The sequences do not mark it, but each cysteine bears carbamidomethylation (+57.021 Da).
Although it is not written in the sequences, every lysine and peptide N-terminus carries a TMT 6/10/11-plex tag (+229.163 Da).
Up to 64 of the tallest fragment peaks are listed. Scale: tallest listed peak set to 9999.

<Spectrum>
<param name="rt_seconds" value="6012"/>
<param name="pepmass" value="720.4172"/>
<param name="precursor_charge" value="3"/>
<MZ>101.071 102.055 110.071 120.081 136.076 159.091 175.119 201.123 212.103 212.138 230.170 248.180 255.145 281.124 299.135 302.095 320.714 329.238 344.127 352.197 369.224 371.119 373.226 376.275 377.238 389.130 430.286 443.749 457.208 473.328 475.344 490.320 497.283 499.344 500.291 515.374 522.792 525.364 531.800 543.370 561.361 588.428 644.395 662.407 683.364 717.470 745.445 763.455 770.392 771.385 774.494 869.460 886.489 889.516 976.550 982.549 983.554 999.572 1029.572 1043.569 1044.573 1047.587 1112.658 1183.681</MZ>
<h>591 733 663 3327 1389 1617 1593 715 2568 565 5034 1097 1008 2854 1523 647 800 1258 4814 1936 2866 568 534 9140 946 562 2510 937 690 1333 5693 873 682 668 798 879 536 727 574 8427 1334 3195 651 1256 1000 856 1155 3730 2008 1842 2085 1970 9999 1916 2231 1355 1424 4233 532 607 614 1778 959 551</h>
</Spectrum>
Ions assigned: y1 376.275 | y2 475.344 | y3 588.428 | y4 717.470 | y5 774.494 | y6 889.516 | y7 976.550 | y8 1047.587 | b1 329.238 | b2 430.286 | b3 543.370 | b6 886.489 | b7 999.572 | b8 1112.658 | y8-H2O 1029.572 | b3-H2O 525.364 | a3 515.374 | internal PMD 344.127 | internal SN(+0.98)GE 389.130 | internal IPMD 457.208 | imm. E 102.055 | cleaved tag 230.170
Leading candidate: VTIPMDLIASN(+0.98)GELVK
Certainty: firm
Competing matches: none found
Modified residues: deamidation on N11
Matched intensity: 56%
Backbone bonds with an ion: 13 of 15
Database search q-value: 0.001
From protein: Dystroglycan 1 (DAG1, Q9TSZ6)
Residues: 77-92

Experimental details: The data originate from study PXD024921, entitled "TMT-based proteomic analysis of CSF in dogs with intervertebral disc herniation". Organism(s): Canis lupus familiaris. Sample conditions: material: cerebrospinal fluid; multiplexed groups: intervertebral disc herniation and healthy control, with pooled internal standard. Protease for the digest: trypsin. Tandem mass spectra were obtained on Q Exactive Plus.